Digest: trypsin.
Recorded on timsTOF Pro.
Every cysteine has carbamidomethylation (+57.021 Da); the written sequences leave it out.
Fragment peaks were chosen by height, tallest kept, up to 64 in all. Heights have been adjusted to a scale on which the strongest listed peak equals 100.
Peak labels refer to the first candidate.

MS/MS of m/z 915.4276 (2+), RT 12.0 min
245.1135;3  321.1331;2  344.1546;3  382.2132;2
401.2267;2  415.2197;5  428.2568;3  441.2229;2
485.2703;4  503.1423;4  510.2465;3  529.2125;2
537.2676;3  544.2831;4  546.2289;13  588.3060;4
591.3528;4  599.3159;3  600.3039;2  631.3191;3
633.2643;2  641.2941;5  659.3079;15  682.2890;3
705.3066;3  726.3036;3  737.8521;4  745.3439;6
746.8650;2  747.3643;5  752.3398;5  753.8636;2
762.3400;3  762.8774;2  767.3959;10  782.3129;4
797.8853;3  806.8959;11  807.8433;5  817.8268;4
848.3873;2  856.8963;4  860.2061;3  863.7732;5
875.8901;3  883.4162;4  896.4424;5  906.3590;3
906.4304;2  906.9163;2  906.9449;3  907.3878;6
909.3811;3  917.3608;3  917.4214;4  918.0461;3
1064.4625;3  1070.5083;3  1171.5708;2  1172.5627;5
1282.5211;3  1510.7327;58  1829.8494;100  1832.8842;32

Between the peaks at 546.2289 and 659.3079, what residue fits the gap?
The step is 113.0790; leucine or isoleucine (L/I) has residue mass 113.0841 and matches it.

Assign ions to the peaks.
{"y4+": 428.2568, "y5+": 485.2703, "y6+": 599.3159, "y8+": 767.3959, "y9+": 896.4424, "y11+": 1070.5083, "y12+": 1171.5708, "y15+": 1510.7327, "b5+": 546.2289, "b6+": 659.3079, "y15-H2O++": 746.8650, "y15-NH3++": 747.3643, "y16-NH3++": 797.8853, "b6-H2O+": 641.2941, "precursor-H2O++": 906.4304, "precursor-NH3++": 906.9163, "precursor+": 1829.8494}

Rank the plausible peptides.
SMTPEITSSEPANGPPSK (99%)

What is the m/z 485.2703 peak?
That's y5+ at m/z 485.2703, in other words the last 5 residues (GPPSK), charge 1+.

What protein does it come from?
Chromo domain-containing protein 1 (CHD1, P32657), residues 1300 to 1317.

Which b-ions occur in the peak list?
b5 and b6.